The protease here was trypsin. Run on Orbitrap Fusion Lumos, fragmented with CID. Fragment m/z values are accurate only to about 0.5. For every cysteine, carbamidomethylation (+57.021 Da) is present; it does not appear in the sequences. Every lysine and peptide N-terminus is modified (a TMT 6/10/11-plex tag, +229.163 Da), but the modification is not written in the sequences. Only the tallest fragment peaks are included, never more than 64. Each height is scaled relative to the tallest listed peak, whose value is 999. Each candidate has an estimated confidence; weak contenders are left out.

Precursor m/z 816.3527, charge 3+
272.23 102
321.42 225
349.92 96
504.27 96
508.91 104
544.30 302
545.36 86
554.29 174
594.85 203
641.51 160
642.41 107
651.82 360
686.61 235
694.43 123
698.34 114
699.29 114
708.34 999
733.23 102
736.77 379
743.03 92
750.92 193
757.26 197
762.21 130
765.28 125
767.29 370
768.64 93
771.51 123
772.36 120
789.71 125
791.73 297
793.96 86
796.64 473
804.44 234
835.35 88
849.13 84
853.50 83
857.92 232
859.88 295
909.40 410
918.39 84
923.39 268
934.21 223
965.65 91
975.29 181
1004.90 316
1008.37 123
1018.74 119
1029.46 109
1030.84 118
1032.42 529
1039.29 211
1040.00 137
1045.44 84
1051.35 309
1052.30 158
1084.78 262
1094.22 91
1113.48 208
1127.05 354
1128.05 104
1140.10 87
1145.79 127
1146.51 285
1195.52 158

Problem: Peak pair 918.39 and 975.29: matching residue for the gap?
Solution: Measured gap 56.90 versus residue mass 57.02: a match to glycine (G).

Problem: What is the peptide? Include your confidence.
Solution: HSMGPGGYGDNLGGGQMYS[+79.9663]PR, 0.98

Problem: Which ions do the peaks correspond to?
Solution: [(272.23, "y2"), (504.27, "y4-H3PO4"), (508.91, "b8++"), (594.85, "b10++"), (651.82, "b11++"), (708.34, "b12++"), (733.23, "y5"), (736.77, "b13++"), (765.28, "b14++"), (793.96, "b15++"), (796.64, "b6"), (835.35, "b7-H2O"), (849.13, "b16-H2O++"), (853.50, "b7"), (857.92, "b16++"), (918.39, "y7"), (975.29, "y8"), (1004.90, "b18++"), (1032.42, "y9")]

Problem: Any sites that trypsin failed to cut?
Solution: Missed cleavages: none.

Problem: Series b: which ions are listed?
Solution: b6, b7, b8, b10, b11, b12, b13, b14, b15, b16 and b18.

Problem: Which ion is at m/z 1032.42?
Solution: mz=1032.42; ion=y9; description=the last 9 residues (GGGQMYSPR), charge 1+

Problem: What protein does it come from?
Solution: Pre-B-cell leukemia transcription factor 2 (PBX2, P40425), residues 377 to 397.